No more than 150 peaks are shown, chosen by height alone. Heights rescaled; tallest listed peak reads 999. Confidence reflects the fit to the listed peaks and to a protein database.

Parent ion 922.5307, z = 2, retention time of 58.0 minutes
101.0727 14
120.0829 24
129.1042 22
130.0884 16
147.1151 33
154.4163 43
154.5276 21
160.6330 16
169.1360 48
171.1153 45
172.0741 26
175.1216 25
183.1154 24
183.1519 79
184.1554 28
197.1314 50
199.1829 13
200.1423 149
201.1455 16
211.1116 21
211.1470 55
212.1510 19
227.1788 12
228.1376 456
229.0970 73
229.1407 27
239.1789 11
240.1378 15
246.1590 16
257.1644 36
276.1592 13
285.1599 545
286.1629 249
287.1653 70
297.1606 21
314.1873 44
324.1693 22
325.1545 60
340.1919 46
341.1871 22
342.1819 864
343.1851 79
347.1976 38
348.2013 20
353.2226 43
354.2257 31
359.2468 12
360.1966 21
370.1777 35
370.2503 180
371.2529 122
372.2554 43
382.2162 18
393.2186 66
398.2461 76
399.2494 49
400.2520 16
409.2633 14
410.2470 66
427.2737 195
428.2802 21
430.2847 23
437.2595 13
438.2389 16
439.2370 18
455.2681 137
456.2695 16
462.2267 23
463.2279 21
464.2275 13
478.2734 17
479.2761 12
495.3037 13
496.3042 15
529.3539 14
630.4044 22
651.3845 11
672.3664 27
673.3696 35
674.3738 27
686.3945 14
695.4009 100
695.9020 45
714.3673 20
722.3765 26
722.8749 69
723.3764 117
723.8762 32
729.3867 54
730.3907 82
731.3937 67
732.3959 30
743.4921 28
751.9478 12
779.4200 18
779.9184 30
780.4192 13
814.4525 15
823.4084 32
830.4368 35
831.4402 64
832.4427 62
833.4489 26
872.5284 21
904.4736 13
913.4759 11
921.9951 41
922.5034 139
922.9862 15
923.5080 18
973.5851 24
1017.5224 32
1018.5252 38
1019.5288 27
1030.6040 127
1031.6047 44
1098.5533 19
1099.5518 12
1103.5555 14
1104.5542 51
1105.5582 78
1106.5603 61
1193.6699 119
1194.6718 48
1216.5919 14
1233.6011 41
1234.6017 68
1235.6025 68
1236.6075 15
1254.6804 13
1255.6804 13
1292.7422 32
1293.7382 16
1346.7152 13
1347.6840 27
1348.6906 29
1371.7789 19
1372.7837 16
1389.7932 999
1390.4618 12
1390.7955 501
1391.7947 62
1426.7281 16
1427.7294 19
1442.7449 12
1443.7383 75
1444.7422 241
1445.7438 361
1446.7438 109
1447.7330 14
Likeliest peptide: INNIPVYGTELTVALAR [high]
PTMs: none
Monoisotopic mass: 1843.0203 Da
Explained intensity: 50%
Protein match: Ribonuclease J (rnjB, A0A1D2KR52)
Residues: 90-106
Protein's organism: Brochothrix thermosphacta
Residues whose order the peaks leave open: I1-N2
Fragment assignments: 169.1360 PV-CO internal; 171.1153 VA internal; 175.1216 y1; 183.1519 IP-CO internal; 184.1554 IP-CO internal isotope; 197.1314 PV internal; 200.1423 a2; 201.1455 a2 isotope; 211.1116 b2-NH3; 211.1470 IP internal; 212.1510 IP internal isotope; 228.1376 b2; 229.0970 NN internal; 229.1407 b2 isotope; 246.1590 y2; 314.1873 a3; 324.1693 b3-H2O; 325.1545 b3-NH3; 342.1819 b3; 343.1851 b3 isotope; 359.2468 y3; 360.1966 PVY internal; 427.2737 a4; 428.2802 a4 isotope; 430.2847 y4; 437.2595 b4-H2O; 438.2389 b4-NH3; 439.2370 NNIP internal; 455.2681 b4; 456.2695 b4 isotope; 529.3539 y5; 630.4044 y6; 686.3945 y13-H2O++; 695.4009 y13++; 695.9020 y13++ isotope; 743.4921 y7; 751.9478 y14++; 814.4525 b7; 872.5284 y8; 973.5851 y9; 1030.6040 y10; 1031.6047 y10 isotope; 1193.6699 y11; 1194.6718 y11 isotope; 1292.7422 y12; 1293.7382 y12 isotope; 1371.7789 y13-H2O; 1372.7837 y13-H2O isotope; 1389.7932 y13; 1390.7955 y13 isotope; 1391.7947 y13 2nd isotope

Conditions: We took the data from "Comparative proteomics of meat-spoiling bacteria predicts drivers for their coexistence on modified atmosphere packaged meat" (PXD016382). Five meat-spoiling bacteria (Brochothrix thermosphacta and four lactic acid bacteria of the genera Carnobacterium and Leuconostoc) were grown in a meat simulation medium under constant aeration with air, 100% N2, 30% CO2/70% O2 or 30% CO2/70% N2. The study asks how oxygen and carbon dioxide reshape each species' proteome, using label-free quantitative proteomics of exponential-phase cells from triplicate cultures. Sample details: material: bacterial cells; medium: meat simulation medium; time: exponential growth phase. Peptides were generated by digestion with trypsin. Data were collected with HCD fragmentation on Q Exactive HF-X.